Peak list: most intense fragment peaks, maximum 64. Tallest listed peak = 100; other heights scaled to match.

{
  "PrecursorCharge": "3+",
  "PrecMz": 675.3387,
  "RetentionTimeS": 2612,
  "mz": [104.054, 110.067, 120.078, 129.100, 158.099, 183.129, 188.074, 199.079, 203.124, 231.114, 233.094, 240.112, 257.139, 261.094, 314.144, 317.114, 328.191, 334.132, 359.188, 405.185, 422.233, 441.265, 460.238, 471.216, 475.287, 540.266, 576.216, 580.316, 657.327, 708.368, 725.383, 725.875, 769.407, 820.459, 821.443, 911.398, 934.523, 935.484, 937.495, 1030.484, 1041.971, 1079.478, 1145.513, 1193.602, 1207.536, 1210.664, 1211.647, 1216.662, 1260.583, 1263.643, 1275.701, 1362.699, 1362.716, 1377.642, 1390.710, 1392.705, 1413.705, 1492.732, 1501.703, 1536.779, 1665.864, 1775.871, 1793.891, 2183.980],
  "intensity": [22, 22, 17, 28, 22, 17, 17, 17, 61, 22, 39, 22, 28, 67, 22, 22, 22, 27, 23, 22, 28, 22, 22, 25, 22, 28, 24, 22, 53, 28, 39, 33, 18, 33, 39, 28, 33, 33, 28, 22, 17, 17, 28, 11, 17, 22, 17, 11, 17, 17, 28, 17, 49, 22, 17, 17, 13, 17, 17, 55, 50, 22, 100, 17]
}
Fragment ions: Imm-M (104.05); Imm-F (120.08); y1-H2O (129.10); a2 (203.12); b2 (231.11); y3 (422.23); y13^2 (725.38); y6 (820.46); y7 (935.48); y11 (1275.70); y12 (1362.72); y14 (1536.78); y15 (1665.86); y16-H2O (1775.87); y16 (1793.89)
Peptide: MVQESSSGGLLDRELFQK - 99%
Elemental formula: C86H142N24O30S
Explained intensity: 34%
Bond coverage: 9 of 17
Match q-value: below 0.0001

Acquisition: Digest: trypsin.